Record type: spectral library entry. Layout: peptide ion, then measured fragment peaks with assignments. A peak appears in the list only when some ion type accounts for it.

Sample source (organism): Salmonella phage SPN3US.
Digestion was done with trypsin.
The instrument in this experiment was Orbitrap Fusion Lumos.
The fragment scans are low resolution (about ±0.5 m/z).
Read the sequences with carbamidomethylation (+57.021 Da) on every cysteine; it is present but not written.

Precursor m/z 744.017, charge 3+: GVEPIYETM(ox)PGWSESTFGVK
120.19	26 [imm(F)]
129.22	100 [a2 or y1-H2O]
136.11	40 [imm(Y)]
147.13	30 [y1]
157.17	73 [b2]
159.18	43 [imm(W)]
286.25	22 [b3]
303.32	19 [y3]
450.25	15 [y4]
496.28	15 [b5]
597.84	47 [y11(2+)]
638.38	29 [y6]
659.36	19 [b6]
767.38	17 [y7]
854.43	79 [y8]
1040.53	27 [y9]
1097.47	17 [y10]
1194.54	64 [y11]
Match probability: 99%

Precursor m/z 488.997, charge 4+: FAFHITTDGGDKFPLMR
120.28	100 [imm(F)]
175.24	15 [y1]
219.29	10 [b2]
419.25	11 [y3]
503.28	11 [b4]
510.71	16 [y9(2+)]
516.32	68 [y4]
517.26	11 [y4+i]
568.35	14 [y10(2+)]
618.84	12 [y11(2+)]
663.36	24 [y5]
669.47	20 [y12(2+)]
726.05	20 [y13(2+)]
Match probability: 99%